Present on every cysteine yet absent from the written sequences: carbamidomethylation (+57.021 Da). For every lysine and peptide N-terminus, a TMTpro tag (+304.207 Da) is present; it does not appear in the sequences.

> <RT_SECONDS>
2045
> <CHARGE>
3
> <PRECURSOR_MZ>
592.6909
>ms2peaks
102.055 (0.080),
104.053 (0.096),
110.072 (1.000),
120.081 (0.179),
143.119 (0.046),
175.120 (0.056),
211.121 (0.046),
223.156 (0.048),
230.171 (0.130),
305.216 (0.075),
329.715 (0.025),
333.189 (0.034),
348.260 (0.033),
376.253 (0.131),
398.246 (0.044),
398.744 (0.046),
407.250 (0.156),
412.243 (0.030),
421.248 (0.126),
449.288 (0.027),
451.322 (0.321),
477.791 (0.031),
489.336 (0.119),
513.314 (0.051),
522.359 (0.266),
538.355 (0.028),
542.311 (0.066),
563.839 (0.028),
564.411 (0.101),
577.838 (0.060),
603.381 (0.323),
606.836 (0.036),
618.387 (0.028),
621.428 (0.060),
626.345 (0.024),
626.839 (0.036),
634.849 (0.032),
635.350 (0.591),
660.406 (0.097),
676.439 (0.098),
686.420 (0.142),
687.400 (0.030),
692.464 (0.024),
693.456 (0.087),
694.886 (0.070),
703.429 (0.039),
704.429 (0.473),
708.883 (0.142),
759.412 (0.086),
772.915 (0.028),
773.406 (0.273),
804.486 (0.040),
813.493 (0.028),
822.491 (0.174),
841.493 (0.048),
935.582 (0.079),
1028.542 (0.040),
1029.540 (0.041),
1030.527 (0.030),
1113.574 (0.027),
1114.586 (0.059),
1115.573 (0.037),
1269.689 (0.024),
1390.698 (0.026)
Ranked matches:
* ALNTHIEELK, very strong
Modifications: only the fixed ones
Calculated monoisotopic mass: 1775.0438 Da
Backbone bonds with an ion: 9 of 9
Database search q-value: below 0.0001
From protein: Regulator of microtubule dynamics protein 2 (Rmdn2, Q8BSE0)
Organism: Mus musculus
Assigned peaks: {"imm E": 102.055, "imm H": 110.072, "tag ion": 305.216, "a1": 348.260, "b1": 376.253, "b5-H2O(2+)": 412.243, "b5(2+)": 421.248, "y1": 451.322, "b6(2+)": 477.791, "b2": 489.336, "b7(2+)": 542.311, "y2": 564.411, "b3": 603.381, "b8(2+)": 606.836, "a4": 676.439, "b4-H2O": 686.420, "b4-NH3": 687.400, "y3": 693.456, "b4": 704.429, "y4-H2O": 804.486, "a5": 813.493, "y4": 822.491, "b5": 841.493, "y5": 935.582}

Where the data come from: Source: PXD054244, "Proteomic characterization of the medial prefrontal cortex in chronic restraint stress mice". This one is from Mus musculus. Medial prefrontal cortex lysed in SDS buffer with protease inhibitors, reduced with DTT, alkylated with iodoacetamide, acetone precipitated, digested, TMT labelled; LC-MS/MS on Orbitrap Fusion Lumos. Conditions of this sample: material: medial prefrontal cortex. The peptides result from digestion with trypsin. For these measurements the instrument was Orbitrap Fusion Lumos.